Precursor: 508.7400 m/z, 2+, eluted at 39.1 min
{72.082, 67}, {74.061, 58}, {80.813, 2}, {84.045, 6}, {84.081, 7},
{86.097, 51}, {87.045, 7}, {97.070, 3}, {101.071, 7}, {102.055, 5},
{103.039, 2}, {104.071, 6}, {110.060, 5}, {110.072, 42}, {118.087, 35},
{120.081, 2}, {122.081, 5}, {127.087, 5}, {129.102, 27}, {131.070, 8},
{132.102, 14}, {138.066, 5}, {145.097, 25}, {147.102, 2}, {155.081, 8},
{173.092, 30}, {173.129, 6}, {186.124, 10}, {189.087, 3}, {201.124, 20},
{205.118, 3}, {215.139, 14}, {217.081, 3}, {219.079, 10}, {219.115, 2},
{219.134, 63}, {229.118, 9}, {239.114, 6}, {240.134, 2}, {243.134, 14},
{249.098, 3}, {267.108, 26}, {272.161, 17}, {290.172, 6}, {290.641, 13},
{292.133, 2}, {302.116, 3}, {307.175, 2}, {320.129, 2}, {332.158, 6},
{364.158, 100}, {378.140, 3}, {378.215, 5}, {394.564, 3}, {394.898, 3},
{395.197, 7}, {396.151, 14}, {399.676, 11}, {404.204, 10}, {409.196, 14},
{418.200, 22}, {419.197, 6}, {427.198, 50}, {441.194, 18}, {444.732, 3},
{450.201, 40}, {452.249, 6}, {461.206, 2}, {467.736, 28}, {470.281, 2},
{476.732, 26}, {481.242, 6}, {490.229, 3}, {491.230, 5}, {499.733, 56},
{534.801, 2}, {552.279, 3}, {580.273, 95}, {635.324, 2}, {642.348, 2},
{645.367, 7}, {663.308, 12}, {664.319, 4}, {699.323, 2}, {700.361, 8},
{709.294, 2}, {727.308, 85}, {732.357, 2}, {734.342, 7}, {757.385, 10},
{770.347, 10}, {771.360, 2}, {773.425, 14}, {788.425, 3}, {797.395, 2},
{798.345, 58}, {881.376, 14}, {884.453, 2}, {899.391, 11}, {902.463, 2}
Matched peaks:
118.09: y1 +V
219.13: y2 +T
290.17: y3 +A
267.11: b2 +HE
396.15: b3 +E
580.27: b5 +IA
290.64: b5^2
727.31: b6 +M[+15.9949]
364.16: b6^2
798.35: b7 +A
399.68: b7^2
899.39: b8 +T
450.20: b8^2
201.12: y2-H2O
272.16: y3-H2O
419.20: y4-H2O
490.23: y5-H2O
732.36: y7-H2O
249.10: b2-H2O
378.14: b3-H2O
491.23: b4-H2O
663.31: b6-CH4SO
709.29: b6-H2O
734.34: b7-CH4SO
881.38: b8-H2O
441.19: b8-H2O^2
239.11: a2
552.28: a5
770.35: a7
499.73: p-H2O^2
145.10: internal AT-CO
155.08: internal AT-H2O
173.09: internal AT
215.14: internal EI-CO
219.08: internal AM[+15.9949]
243.13: internal EI
302.12: internal M[+15.9949]AT-H2O
320.13: internal M[+15.9949]AT
461.21: internal EIAM[+15.9949]
72.08: V immonium
74.06: T immonium
84.05: E-H2O immonium
86.10: L/I immonium
102.06: E immonium
110.07: H immonium
Best candidate: HEEIAM[+15.9949]ATV 0.99
Elemental formula: C42H69N11O16S
Calculated mass: 1015.4644 Da
Precursor mass error: +1.0 ppm
Share of listed intensity explained: 73%
Backbone bonds with an ion: 6 of 8
Source protein: Fructose-bisphosphate aldolase A (ALDOA, P04075)
Residues: 246-254
Stretches of unproven order: H1-E2, I4-A5

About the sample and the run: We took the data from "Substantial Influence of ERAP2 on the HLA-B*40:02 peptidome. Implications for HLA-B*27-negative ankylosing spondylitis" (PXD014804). Sample: Homo sapiens. Conditions of this sample: strain: HMy2.C1R transfected with HLA-B*40:02; material: B lymphoblastoid cells; extract: HLA class I-bound peptides (W6/32 immunoaffinity, acid elution). Undigested sample; no protease applied. The instrument in this experiment was Q Exactive; ions were fragmented by HCD.